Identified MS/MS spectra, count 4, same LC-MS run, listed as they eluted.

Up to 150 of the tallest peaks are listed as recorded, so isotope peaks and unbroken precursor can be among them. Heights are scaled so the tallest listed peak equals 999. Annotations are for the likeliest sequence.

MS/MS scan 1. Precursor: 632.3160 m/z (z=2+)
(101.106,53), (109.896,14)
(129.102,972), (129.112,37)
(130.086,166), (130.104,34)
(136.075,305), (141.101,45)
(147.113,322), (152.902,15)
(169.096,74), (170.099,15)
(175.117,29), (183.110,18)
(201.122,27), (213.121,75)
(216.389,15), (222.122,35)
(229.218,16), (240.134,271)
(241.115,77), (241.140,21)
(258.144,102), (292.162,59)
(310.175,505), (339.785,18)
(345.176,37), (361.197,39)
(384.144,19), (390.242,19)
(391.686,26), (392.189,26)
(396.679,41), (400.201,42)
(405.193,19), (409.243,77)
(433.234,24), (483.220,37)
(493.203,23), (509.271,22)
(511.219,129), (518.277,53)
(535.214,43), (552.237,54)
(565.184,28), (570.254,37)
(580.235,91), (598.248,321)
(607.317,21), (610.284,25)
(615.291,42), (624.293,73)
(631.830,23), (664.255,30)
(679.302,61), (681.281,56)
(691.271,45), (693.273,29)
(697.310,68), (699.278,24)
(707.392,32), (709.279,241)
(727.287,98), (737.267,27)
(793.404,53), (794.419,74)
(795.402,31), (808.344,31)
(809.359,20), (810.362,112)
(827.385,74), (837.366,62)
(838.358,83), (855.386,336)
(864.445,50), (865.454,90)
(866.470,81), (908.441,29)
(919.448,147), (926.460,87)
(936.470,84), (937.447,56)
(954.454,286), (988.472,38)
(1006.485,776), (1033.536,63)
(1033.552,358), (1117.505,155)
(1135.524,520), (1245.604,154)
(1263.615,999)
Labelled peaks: 147.113: y1 +K, 693.273: y6, 919.448: y8 +LL, 1006.485: y9 +S, 1135.524: y10 +E, 258.144: b2 +KE, 345.176: b3 +S, 988.472: b9, 1117.505: b10 +E, 129.102: y1-H2O, 130.086: y1-NH3, 240.134: b2-H2O, 241.115: b2-NH3, 101.106: a1, 1263.615: p, 130.104: y1-H2O isotope
Best hit: KESLLEGC(cam)AEK (almost certain, 98%)
Theoretical neutral mass: 1262.6177 Da
Precursor mass error: -0.2 ppm
Residues whose order the peaks leave open: E6-A9

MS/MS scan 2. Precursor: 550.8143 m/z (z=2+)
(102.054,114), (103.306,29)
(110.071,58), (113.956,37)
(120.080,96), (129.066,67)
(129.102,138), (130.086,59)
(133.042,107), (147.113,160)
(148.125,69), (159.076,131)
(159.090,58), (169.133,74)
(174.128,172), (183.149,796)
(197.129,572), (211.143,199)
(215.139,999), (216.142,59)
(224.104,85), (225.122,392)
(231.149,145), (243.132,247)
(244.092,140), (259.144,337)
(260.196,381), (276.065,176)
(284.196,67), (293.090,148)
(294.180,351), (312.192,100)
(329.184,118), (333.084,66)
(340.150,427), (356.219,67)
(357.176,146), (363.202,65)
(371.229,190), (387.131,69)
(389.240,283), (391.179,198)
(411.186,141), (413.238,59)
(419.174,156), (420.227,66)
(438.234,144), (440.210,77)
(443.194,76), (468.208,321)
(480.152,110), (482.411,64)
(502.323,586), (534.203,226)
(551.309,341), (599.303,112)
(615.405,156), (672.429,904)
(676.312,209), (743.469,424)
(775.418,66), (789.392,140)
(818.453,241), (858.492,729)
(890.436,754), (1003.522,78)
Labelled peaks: 147.113: y1 +K, 260.196: y2 +L, 389.240: y3 +E, 502.323: y4 +I, 615.405: y5 +I, 672.429: y6 +G, 743.469: y7 +A, 858.492: y8 +D, 243.132: b2 +EL, 599.303: b6, 129.102: y1-H2O, 130.086: y1-NH3, 371.229: y3-H2O, 225.122: b2-H2O, 340.150: b3-H2O, 411.186: b4-H2O, 468.208: b5-H2O, 102.054: a1, 215.139: a2, 129.066: int. AG, 244.092: int. DAG, 284.196: int. GII, 356.219: int. IIE, 357.176: int. LDAG, 413.238: int. GIIE, 216.142: a2 isotope
Best hit: ELDAGIIELK (almost certain, 99%)
Theoretical neutral mass: 1099.6125 Da
Precursor mass error: +1.4 ppm
Residues whose order the peaks leave open: E1-L2

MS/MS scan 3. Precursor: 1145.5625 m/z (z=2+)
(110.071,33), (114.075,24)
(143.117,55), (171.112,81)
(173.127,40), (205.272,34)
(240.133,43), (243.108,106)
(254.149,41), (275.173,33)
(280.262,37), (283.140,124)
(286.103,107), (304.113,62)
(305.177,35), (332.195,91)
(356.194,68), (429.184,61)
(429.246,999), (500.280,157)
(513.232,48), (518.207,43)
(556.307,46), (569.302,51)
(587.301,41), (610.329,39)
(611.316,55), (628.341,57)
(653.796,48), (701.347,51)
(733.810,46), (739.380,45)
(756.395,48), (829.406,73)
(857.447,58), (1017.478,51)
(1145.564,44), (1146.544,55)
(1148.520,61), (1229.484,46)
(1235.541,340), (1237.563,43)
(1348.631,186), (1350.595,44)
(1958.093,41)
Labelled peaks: 275.173: y2 +QK, 332.195: y3 +G, 429.246: y4 +P, 500.280: y5 +A, 628.341: y6 +Q, 756.395: y7 +Q, 857.447: y8 +T, 1017.478: y9 +C(cam), 1148.520: y10 +M, 1235.541: y11 +S, 1348.631: y12 +I, 171.112: b2 +AV, 587.301: b6, 701.347: b7 +N, 829.406: b8 +Q, 611.316: y6-NH3, 739.380: y7-NH3, 254.149: b3-H2O, 143.117: a2, 1145.564: p++, 243.108: int. NQ, 283.140: int. PGQ, 286.103: int. TDS-H2O, 304.113: int. TDS, 356.194: int. INQ
Best hit: AVTDSINQLISMC(cam)TQQAPGQK (almost certain, 99%)
Theoretical neutral mass: 2289.1093 Da
Precursor mass error: +0.5 ppm
Residues whose order the peaks leave open: A1-V2, T3-I6, Q20-K21

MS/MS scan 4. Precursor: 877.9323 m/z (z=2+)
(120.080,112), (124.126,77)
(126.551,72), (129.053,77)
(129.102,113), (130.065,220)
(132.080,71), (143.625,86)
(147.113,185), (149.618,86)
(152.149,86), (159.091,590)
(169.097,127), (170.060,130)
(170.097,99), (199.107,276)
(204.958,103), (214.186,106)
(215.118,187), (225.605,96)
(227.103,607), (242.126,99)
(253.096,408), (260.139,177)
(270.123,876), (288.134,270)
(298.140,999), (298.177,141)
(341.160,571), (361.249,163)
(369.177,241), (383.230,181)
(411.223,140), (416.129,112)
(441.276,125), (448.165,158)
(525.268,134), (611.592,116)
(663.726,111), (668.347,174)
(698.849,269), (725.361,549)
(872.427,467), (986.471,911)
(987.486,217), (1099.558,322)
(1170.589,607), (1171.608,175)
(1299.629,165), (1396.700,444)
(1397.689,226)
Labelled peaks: 147.113: y1 +K, 361.249: y3 +TI, 668.347: y5 +C(cam)F, 725.361: y6 +G, 872.427: y7 +F, 986.471: y8 +N, 1099.558: y9 +I, 1170.589: y10 +A, 1299.629: y11 +E, 1396.700: y12 +P, 698.849: y12++, 288.134: b2 +WT, 129.102: y1-H2O, 270.123: b2-H2O, 341.160: b3-H2O, 260.139: a2, 169.097: int. AP, 199.107: int. PE-CO, 227.103: int. PE, 298.140: int. APE, 369.177: int. APEA, 411.223: int. PEAI, 525.268: int. PEAIN, 120.080: F immonium, 159.091: W immonium
Best hit: WTAPEAINFGC(cam)FTIK (almost certain, 99%)
Theoretical neutral mass: 1753.8498 Da
Precursor mass error: +0.2 ppm
Residues whose order the peaks leave open: W1-T2, C11-F12, T13-I14

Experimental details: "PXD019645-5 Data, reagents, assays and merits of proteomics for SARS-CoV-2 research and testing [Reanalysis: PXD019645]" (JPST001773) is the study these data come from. The proteins were cleaved with trypsin. Instrument of acquisition: Orbitrap Fusion Lumos.